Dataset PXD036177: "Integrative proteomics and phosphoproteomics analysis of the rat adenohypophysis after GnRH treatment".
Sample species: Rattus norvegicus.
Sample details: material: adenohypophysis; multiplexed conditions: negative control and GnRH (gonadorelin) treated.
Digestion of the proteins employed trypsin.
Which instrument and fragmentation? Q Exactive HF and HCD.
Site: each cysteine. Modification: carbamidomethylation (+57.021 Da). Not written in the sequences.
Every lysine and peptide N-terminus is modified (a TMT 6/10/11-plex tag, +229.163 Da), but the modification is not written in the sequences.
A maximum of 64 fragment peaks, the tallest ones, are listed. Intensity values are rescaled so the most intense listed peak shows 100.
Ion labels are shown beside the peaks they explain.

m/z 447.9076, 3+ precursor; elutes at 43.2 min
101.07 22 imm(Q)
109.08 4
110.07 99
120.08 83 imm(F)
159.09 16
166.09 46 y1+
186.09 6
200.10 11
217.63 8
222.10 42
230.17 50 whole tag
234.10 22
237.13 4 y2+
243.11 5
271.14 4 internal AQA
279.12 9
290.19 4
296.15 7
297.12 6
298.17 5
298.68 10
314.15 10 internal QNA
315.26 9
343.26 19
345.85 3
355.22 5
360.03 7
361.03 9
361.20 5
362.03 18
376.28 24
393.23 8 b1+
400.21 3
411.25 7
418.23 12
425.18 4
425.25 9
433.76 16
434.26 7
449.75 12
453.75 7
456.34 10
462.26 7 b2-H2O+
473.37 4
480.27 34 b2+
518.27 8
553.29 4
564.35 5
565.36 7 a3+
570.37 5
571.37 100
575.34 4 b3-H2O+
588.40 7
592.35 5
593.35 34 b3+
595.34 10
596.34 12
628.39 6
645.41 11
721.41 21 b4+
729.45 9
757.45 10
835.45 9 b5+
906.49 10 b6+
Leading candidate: YSIQNAQAAF, probability 99%
Modified residues: only the fixed ones; Formula: C58[13C]4H93N14[15N]O18; Mass error: +6.1 ppm; Explained intensity: 36%; Backbone bonds with an ion: 8 of 9; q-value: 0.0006; Source protein: Somatotropin (Gh1, P01244); Termini: one end was not made by the enzyme; Residues whose order the peaks leave open: Q7-A8